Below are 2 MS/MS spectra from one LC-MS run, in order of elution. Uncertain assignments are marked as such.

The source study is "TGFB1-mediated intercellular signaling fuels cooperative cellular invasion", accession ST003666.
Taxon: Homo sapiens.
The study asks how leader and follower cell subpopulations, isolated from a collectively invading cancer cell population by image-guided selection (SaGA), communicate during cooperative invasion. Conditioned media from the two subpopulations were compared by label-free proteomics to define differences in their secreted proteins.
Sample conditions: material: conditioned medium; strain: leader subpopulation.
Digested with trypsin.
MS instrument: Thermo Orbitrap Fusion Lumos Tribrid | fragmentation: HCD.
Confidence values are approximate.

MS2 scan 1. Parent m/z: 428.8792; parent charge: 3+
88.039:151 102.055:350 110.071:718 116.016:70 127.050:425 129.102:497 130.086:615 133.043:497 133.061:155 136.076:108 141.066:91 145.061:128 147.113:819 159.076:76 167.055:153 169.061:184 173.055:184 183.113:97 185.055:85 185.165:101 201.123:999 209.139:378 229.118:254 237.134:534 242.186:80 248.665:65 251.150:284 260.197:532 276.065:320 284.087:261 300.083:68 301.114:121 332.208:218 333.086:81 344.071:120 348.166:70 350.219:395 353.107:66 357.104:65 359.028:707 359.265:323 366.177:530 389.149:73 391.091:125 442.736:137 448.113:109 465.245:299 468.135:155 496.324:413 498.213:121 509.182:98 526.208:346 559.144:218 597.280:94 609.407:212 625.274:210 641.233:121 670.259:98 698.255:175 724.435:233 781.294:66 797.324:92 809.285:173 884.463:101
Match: VEGDC[+57.0215]DIHVLK
Conf.: almost certain
Mass error: -1.7 ppm
Residues the ladder does not order: V1-E2, G3-D4
Identified fragments:
88.039 151 D immonium
102.055 350 E immonium
110.071 718 H immonium
116.016 70 ?
127.050 425 ?
129.102 497 y1-H2O+
130.086 615 y1-NH3+
133.043 497 C(cam) immonium
133.061 155 ?
136.076 108 ?
141.066 91 ?
145.061 128 ?
147.113 819 y1+
159.076 76 ?
167.055 153 ?
169.061 184 ?
173.055 184 ?
183.113 97 ?
185.055 85 ?
185.165 101 ?
201.123 999 a2+
209.139 378 ?
229.118 254 b2+
237.134 534 ?
242.186 80 y2-H2O+
248.665 65 y4++
251.150 284 ?
260.197 532 y2+
276.065 320 ?
284.087 261 ?
300.083 68 ?
301.114 121 ?
332.208 218 ?
333.086 81 internal-GDC[+57.0215]
344.071 120 ?
348.166 70 ?
350.219 395 internal-IHV
353.107 66 ?
357.104 65 ?
359.028 707 ?
359.265 323 y3+
366.177 530 internal-DIH
389.149 73 internal-C[+57.0215]DI
391.091 125 internal-DC[+57.0215]D
442.736 137 y7++
448.113 109 internal-GDC[+57.0215]D
465.245 299 internal-DIHV
468.135 155 ?
496.324 413 y4+
498.213 121 ?
509.182 98 ?
526.208 346 internal-C[+57.0215]DIH
559.144 218 ?
597.280 94 ?
609.407 212 y5+
625.274 210 ?
641.233 121 ?
670.259 98 ?
698.255 175 ?
724.435 233 y6+
781.294 66 ?
797.324 92 ?
809.285 173 ?
884.463 101 y7+

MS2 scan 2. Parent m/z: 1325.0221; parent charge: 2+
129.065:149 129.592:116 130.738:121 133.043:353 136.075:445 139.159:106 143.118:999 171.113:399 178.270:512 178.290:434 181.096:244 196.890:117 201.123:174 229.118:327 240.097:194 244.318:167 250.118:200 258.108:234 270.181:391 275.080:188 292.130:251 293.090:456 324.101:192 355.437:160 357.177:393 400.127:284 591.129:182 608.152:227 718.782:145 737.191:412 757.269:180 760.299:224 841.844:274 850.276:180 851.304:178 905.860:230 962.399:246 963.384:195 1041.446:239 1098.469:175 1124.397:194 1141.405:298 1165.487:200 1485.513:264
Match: GIVEQC[+57.0215]C[+57.0215]TSIC[+57.0215]SLYQLENYC[+57.0215]N plus a calcium ion in place of two protons (+37.947 Da), site not determined
Conf.: about even
Identified fragments:
129.065 149 ?
129.592 116 ?
130.738 121 ?
133.043 353 C(cam) immonium
136.075 445 Y immonium
139.159 106 ?
143.118 999 a2+
171.113 399 b2+
178.270 512 ?
178.290 434 ?
181.096 244 ?
196.890 117 ?
201.123 174 ?
229.118 327 ?
240.097 194 ?
244.318 167 ?
250.118 200 ?
258.108 234 ?
270.181 391 b3+
275.080 188 y2-H2O+
292.130 251 ?
293.090 456 y2+
324.101 192 ?
355.437 160 ?
357.177 393 internal-VEQ
400.127 284 ?
591.129 182 ?
608.152 227 ?
718.782 145 ?
737.191 412 y5+
757.269 180 ?
760.299 224 ?
841.844 274 ?
850.276 180 y6+
851.304 178 ?
905.860 230 ?
962.399 246 ?
963.384 195 ?
1041.446 239 ?
1098.469 175 ?
1124.397 194 ?
1141.405 298 y8+
1165.487 200 ?
1485.513 264 ?